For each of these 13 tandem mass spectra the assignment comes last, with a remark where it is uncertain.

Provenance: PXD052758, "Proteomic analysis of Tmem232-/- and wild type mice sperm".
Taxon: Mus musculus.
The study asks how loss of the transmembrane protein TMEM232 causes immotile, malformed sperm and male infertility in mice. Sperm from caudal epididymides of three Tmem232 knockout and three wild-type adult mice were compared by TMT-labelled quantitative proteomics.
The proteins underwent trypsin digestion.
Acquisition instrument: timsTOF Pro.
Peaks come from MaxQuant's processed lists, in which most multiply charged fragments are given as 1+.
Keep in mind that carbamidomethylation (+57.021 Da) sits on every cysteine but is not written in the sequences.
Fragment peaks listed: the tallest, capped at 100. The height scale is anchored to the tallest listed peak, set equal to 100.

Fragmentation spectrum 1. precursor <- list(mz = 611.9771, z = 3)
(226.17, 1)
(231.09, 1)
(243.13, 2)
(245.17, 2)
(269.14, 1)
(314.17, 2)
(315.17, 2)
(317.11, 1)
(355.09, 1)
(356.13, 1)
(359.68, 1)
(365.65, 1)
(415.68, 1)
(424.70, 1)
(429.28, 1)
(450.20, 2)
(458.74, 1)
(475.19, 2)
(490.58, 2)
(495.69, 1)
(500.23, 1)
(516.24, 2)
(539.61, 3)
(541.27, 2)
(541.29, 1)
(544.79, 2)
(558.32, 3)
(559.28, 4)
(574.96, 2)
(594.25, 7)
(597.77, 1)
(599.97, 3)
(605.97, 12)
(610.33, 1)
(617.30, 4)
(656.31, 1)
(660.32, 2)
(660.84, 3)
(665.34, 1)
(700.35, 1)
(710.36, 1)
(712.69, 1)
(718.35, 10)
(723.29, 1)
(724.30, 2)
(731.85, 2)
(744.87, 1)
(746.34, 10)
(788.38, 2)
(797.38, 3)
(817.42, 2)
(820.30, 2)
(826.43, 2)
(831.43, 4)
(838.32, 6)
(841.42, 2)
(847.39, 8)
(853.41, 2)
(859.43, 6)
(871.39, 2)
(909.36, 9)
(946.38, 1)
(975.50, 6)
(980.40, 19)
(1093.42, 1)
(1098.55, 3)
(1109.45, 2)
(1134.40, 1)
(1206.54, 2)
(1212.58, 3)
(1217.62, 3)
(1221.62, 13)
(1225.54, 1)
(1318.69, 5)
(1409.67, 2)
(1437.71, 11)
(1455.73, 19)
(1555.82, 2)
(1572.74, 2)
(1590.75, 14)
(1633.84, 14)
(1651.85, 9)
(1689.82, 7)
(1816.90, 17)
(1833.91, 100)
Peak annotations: 1833.91: precursor, 1590.75: b14, 605.97: precursor-H2O+++, 718.35: y6, 847.39: y7, 859.43: b8, 831.43: a8, 1098.55: b10-H2O, 1572.74: b14-H2O, 788.38: y13-NH3++, 841.42: b8-H2O, 700.35: y6-H2O, 665.34: b12++, 359.68: y6++, 415.68: y7-NH3++
Best candidate: AVANKLM[+15.9949]DKENVCTPK - 90%
Bonds covered: 5 of 15

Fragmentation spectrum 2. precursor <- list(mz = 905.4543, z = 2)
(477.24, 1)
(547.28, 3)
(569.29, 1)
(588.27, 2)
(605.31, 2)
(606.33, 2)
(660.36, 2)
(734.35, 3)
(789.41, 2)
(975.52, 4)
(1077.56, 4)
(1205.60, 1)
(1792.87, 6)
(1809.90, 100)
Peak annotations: 1809.90: precursor, 975.52: y9, 734.35: b6, 547.28: y5, 660.36: y6, 789.41: y7, 588.27: b5-NH3, 1205.60: y11, 477.24: b4
Best candidate: KFSNQETSVEIGESVR - 90%
Bonds covered: 7 of 15

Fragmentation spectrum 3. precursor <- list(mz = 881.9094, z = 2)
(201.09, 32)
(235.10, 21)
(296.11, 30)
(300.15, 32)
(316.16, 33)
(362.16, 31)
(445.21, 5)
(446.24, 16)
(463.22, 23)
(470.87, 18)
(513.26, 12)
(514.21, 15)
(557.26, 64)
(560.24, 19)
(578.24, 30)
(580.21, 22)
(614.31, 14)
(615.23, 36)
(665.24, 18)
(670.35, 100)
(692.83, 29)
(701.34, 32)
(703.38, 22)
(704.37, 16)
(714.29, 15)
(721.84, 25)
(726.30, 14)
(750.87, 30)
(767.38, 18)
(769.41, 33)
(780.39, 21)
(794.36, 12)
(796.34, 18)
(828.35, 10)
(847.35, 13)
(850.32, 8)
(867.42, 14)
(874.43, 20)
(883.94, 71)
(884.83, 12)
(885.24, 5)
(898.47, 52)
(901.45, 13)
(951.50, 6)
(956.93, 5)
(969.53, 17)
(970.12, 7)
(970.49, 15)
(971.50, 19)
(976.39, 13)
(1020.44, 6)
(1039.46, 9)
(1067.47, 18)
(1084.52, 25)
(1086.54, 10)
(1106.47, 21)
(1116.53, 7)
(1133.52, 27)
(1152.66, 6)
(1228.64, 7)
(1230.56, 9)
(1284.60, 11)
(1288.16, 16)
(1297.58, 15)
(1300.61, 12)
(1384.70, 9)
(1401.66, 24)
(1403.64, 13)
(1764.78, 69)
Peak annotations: 670.35: y6, 557.26: y5, 898.47: y8, 769.41: y7, 701.34: y13++, 750.87: y14++, 578.24: b5, 1084.52: y10, 1401.66: y13, 463.22: b4, 235.10: a2, 560.24: b5-H2O, 976.39: b9-H2O, 847.35: b8-H2O, 1300.61: y12, 951.50: y9-H2O, 445.21: b4-H2O
Best candidate: DFVTDTDAEVLEHSGK - 99%
Bonds covered: 9 of 15

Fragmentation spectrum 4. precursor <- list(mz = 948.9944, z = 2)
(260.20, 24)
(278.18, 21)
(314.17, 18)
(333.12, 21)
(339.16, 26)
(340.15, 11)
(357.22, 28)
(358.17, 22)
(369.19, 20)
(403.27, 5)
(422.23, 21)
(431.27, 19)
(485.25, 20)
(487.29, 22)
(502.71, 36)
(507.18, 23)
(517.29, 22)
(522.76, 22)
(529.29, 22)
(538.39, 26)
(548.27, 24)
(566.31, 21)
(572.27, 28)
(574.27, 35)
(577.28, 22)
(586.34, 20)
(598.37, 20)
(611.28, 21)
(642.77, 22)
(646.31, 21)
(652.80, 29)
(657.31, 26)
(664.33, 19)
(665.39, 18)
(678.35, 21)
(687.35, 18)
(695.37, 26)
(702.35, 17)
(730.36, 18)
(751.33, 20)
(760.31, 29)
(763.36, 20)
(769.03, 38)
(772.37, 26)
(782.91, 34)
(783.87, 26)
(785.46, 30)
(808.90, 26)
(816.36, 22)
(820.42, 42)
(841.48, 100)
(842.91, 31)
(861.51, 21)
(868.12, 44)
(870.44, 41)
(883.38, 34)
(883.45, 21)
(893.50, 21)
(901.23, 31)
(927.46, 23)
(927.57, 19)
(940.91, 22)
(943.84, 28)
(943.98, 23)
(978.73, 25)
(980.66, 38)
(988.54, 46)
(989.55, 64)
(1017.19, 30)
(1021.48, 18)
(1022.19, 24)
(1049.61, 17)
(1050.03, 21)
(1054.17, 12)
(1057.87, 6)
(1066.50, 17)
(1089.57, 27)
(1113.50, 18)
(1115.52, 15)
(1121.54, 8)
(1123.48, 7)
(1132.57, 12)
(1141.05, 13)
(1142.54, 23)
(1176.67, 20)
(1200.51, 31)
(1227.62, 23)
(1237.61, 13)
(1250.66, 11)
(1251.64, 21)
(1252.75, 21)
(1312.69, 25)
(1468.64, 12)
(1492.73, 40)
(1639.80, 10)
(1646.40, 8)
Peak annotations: 841.48: y8, 988.54: y9, 842.91: y15++, 260.20: y2, 431.27: b4
Best candidate: VLFATDDFFGPAENLIK - 90%
Bonds covered: 5 of 16

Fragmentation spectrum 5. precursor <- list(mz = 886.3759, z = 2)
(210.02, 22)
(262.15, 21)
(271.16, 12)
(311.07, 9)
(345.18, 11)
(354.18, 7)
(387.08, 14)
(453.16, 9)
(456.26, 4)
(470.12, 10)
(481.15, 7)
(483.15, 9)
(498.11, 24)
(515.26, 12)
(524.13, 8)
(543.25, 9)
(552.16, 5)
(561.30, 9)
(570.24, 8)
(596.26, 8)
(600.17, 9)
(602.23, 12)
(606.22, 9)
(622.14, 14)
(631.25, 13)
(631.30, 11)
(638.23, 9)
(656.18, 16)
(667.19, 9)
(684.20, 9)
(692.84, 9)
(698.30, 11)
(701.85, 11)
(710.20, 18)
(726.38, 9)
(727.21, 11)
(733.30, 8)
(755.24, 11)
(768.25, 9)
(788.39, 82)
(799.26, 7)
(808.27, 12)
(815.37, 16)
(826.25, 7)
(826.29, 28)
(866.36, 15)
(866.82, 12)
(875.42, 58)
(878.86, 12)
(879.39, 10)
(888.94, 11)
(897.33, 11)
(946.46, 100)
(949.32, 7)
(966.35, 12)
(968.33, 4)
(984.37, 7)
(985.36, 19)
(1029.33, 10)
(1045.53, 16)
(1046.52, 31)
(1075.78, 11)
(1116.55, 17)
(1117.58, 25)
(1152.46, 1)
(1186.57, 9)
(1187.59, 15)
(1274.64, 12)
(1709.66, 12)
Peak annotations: 1045.53: y8, 727.21: b6, 483.15: b4
Best candidate: GYM[+15.9949]DEDGYFWFVAR - 60%

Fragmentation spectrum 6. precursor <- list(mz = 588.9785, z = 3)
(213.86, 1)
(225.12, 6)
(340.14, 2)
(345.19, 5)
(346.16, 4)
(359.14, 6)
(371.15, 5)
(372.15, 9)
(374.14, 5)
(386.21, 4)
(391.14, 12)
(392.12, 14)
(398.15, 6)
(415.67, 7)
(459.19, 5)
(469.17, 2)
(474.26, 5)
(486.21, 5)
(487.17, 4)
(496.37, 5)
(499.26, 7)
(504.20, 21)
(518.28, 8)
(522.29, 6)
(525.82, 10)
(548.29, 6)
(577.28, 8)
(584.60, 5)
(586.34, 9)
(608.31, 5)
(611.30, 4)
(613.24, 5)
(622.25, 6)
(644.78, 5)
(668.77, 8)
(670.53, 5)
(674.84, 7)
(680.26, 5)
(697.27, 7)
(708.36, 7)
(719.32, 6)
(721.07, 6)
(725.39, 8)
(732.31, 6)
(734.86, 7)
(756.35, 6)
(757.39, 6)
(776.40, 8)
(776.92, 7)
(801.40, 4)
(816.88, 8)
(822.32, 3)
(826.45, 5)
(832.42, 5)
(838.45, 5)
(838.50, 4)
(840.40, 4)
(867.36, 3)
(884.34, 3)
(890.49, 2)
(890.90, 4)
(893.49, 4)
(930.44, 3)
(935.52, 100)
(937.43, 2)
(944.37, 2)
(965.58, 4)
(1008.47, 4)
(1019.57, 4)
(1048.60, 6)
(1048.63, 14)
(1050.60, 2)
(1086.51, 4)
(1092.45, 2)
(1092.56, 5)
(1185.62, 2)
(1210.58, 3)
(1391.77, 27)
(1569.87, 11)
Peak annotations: 935.52: y8, 1391.77: y12, 776.40: y13++, 725.39: y6, 708.36: y6-NH3, 225.12: y4-NH3++, 1048.60: y9, 838.45: y7, 374.14: b3, 346.16: a3
Best candidate: NVCTELLPIMKPHGR - 90%
Bonds covered: 6 of 14

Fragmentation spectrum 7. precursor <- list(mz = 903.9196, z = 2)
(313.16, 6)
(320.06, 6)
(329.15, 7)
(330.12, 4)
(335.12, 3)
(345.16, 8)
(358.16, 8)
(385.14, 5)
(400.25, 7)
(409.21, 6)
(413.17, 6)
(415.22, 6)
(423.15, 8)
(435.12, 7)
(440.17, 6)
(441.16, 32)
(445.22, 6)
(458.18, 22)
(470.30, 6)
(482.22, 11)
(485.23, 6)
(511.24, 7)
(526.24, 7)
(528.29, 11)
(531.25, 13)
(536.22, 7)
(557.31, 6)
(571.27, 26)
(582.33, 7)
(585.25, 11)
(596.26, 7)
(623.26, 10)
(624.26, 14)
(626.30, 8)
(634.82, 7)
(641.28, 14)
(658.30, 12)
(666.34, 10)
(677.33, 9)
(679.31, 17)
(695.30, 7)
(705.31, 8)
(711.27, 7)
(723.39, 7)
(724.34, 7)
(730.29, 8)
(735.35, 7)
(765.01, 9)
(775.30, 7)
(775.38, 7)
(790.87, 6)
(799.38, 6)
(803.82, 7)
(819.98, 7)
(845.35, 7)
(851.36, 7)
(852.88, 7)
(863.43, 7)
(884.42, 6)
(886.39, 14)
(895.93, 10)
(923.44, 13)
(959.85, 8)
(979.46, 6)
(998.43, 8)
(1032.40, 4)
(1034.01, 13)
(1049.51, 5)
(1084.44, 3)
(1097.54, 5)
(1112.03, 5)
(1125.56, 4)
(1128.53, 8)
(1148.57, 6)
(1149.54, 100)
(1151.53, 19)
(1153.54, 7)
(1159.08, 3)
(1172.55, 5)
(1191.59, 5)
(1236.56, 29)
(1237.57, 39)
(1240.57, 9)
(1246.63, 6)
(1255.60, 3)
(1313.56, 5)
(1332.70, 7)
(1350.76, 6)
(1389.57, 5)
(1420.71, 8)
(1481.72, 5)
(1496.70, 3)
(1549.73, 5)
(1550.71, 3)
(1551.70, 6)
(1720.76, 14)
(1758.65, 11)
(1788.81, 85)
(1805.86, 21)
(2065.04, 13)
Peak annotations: 1149.54: y10, 1237.57: y11 isotope, 441.16: b4-NH3, 1236.56: y11, 571.27: b5, 458.18: b4, 679.31: y6, 641.28: b6-NH3, 923.44: y8, 658.30: b6, 1128.53: b10, 998.43: b9-NH3, 775.38: y14++, 440.17: b4-H2O, 1549.73: y14
Best candidate: QEAELSPEMISSGSWR - 90%
Bonds covered: 6 of 15

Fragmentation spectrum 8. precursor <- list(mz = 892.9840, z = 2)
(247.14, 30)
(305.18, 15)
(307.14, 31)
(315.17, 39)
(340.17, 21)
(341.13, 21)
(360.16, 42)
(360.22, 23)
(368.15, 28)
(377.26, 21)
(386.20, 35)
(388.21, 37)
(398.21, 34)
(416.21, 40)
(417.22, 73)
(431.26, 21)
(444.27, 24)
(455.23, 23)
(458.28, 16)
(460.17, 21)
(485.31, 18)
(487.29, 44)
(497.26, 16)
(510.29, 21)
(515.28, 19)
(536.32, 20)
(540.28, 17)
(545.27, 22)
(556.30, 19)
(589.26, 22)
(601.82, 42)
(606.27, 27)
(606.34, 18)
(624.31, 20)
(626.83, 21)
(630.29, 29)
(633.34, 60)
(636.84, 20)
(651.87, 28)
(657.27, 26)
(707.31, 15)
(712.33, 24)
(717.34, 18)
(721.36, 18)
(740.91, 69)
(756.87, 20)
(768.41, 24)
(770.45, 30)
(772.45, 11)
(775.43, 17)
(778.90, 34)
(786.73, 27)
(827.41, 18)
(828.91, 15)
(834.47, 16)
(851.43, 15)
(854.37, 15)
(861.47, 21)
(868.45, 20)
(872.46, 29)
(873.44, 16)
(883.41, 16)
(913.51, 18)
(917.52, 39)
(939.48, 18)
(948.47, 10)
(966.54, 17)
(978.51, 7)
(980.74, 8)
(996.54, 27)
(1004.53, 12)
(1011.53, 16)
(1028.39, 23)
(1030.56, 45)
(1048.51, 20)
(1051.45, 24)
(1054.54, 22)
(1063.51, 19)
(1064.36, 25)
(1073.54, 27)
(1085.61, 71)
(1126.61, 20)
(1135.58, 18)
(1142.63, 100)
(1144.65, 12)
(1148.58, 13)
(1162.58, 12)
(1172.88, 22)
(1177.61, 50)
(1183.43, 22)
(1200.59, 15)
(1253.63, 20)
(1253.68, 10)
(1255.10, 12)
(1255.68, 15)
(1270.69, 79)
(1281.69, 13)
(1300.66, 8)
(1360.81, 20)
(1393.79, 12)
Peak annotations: 1142.63: y10, 1270.69: y11, 1085.61: y9, 487.29: a5, 416.21: b4, 917.52: y7, 398.21: b4-H2O, 770.45: y6, 510.29: y4, 626.83: y11-H2O++, 868.45: b9, 515.28: b5, 606.34: y5-NH3, 851.43: b9-NH3, 1162.58: b11, 1253.68: y11-NH3
Best candidate: VTSQVQGPAFFLSYLK - 99%
Bonds covered: 8 of 15

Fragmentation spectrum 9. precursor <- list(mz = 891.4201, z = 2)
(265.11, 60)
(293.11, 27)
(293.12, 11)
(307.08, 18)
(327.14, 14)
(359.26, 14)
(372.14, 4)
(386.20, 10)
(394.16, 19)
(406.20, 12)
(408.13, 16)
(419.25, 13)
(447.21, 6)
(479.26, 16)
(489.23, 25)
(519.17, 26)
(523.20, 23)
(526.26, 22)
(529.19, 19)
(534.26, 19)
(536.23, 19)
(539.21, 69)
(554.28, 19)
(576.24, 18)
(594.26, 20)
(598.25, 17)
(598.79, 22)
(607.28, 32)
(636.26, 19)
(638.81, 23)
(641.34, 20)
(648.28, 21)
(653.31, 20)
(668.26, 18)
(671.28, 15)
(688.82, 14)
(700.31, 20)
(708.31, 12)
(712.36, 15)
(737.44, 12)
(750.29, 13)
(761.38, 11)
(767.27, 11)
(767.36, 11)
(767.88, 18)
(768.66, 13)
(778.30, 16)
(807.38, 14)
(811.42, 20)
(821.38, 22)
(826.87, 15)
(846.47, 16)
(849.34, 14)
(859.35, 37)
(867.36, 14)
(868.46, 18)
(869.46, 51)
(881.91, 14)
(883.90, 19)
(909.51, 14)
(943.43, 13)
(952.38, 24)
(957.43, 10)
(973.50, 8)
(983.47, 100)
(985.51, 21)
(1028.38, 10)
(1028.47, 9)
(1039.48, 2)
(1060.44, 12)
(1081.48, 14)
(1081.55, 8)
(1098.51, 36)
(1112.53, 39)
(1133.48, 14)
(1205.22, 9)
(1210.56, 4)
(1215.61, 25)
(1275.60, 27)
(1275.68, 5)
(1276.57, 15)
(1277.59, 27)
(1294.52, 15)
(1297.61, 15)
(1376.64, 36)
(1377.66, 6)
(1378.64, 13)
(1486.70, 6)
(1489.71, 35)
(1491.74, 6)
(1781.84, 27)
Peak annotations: 983.47: y9, 1112.53: y10, 1376.64: y12, 1489.71: y13, 1275.60: y11, 489.23: b4-H2O, 641.34: y5, 811.42: y7, 868.46: y8, 712.36: y6, 688.82: y12++, 406.20: b3
Best candidate: YEITYEDGVATMYVK - 99%
Bonds covered: 9 of 14

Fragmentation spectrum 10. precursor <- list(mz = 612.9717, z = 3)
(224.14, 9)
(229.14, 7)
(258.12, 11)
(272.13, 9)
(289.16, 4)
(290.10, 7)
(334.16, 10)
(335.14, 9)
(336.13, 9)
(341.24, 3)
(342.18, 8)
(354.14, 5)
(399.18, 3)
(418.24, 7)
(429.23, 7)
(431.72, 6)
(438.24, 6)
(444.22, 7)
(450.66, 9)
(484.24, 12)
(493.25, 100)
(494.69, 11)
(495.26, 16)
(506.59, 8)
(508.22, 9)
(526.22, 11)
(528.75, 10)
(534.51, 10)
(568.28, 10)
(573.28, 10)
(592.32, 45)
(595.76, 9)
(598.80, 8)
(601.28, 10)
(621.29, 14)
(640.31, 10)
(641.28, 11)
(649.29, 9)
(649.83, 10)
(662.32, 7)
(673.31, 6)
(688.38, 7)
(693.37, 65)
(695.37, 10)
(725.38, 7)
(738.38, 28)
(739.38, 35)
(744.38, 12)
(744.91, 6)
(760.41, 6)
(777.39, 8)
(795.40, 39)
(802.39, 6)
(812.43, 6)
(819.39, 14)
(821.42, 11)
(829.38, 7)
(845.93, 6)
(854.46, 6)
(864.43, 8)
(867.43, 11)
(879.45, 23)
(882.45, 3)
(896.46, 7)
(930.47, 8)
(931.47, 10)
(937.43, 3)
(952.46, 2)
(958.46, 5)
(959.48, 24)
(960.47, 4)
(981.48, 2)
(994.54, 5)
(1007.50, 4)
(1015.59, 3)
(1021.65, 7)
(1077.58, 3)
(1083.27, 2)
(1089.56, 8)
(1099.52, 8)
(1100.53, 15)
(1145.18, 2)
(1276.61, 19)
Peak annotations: 493.25: y5, 693.37: y7, 592.32: y6, 795.40: b8, 738.38: b7, 879.45: y8, 621.29: b6-H2O, 526.22: b5, 508.22: b5-H2O, 272.13: y3-NH3, 777.39: b8-H2O, 930.47: a9, 1099.52: y10, 429.23: SELV internal, 444.22: WTVG internal, 431.72: y8-NH3++, 354.14: HSE internal, 958.46: b9, 289.16: y3
Best candidate: TAHSELVGYWTVGFGGR - 99%
Bonds covered: 8 of 16

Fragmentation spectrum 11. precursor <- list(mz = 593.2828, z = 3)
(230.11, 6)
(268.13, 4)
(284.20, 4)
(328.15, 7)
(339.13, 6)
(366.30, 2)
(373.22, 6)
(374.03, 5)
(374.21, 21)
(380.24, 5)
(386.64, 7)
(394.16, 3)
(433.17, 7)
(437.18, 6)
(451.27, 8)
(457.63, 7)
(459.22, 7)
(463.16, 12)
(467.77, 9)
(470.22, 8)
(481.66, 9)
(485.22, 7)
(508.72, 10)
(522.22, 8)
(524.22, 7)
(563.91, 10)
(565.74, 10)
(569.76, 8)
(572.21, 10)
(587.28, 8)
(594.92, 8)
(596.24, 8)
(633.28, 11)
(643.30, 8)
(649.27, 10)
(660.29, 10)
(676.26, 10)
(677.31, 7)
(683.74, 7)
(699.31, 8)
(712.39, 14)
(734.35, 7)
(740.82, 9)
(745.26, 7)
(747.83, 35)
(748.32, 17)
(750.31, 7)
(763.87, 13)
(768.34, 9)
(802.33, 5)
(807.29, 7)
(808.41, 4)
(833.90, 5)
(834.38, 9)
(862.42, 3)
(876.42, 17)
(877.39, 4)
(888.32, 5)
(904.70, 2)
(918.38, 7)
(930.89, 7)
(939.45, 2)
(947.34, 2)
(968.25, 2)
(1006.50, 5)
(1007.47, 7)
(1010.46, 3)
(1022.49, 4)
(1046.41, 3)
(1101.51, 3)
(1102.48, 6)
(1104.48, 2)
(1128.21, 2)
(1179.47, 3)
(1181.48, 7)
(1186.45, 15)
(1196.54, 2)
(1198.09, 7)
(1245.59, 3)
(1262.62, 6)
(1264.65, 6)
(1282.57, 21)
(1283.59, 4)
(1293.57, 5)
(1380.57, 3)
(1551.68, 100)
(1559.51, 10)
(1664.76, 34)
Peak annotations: 1551.68: y13, 747.83: y12++, 1664.76: y14, 1282.57: y10, 876.42: y7, 633.28: y10-NH3++, 587.28: precursor-H2O+++, 470.22: KEDP internal, 699.31: y11++, 433.17: GPDY internal, 373.22: y3, 1102.48: y9-NH3, 284.20: b3, 1101.51: y9-H2O, 1380.57: y11-NH3
Best candidate: ILGPDYNEMKEDPTR - 98%
Bonds covered: 7 of 14

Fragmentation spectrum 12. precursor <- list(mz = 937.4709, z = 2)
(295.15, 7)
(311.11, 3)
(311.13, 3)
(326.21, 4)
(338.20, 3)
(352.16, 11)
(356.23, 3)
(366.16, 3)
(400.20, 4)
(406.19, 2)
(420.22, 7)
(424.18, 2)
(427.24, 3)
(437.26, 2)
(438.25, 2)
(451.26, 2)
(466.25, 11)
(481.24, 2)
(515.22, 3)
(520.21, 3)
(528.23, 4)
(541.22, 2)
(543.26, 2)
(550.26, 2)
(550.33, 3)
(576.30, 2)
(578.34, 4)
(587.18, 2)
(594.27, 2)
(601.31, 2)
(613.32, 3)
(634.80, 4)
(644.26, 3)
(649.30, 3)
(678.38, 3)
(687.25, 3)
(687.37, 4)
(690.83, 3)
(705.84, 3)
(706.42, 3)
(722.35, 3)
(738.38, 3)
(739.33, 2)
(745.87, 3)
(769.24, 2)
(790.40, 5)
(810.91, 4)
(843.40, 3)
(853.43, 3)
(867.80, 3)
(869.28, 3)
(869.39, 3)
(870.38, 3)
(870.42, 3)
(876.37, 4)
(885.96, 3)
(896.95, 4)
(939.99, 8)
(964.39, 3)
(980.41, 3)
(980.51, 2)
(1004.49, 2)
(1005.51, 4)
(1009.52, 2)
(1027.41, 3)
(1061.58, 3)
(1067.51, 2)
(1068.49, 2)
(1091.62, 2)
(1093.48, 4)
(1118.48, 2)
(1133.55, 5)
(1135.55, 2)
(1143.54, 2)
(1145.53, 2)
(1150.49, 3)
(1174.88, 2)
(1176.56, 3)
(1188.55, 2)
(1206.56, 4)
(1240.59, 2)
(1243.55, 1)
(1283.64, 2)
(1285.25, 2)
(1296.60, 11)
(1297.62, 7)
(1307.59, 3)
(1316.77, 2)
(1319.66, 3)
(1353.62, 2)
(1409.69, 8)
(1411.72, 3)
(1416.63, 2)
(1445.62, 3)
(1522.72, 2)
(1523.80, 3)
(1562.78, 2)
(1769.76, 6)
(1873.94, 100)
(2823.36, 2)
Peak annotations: 1873.94: precursor, 1296.60: y10, 1409.69: y11, 295.15: b2, 790.40: y13++, 1133.55: y9, 578.34: b5, 550.33: y5-NH3, 1307.59: b10, 1004.49: y8, 1562.78: y13-NH3
Best candidate: FFGILYENCYHILGK - 90%
Bonds covered: 6 of 14

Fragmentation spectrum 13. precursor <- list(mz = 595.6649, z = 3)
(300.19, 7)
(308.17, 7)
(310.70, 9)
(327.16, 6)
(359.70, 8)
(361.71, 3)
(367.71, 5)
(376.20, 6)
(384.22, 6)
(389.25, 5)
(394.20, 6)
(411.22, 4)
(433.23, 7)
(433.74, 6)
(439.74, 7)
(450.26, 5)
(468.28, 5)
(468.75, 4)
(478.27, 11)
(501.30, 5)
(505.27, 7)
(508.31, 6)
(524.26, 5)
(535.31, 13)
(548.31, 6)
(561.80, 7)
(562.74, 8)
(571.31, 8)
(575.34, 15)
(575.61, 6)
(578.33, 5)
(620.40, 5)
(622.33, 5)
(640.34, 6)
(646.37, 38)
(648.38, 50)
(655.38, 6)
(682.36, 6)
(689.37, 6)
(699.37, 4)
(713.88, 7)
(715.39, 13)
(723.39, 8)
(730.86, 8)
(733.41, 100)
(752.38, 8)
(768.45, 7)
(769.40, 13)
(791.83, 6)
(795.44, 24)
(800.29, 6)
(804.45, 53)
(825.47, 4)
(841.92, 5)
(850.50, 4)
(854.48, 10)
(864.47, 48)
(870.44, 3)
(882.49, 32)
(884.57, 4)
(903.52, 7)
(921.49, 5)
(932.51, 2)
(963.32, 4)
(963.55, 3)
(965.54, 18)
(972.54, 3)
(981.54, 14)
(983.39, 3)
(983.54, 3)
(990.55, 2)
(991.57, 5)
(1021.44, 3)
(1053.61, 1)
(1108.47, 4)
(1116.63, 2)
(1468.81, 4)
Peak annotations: 733.41: y7, 804.45: y8, 648.38: b6, 864.47: b8-H2O, 646.37: y6, 882.49: b8, 795.44: b7, 575.34: y5, 981.54: b9, 715.39: y7-H2O, 535.31: b5, 478.27: b4, 854.48: a8, 433.23: b8-NH3++, 713.88: y14-H2O++, 561.80: b11-NH3++, 308.17: IHG internal, 903.52: y9, 640.34: b13-H2O++, 389.25: y3, 963.55: b9-H2O, 972.54: y10-H2O, 990.55: y10
Best candidate: INIHGIFSVASASVIEK - 99%
Bonds covered: 10 of 16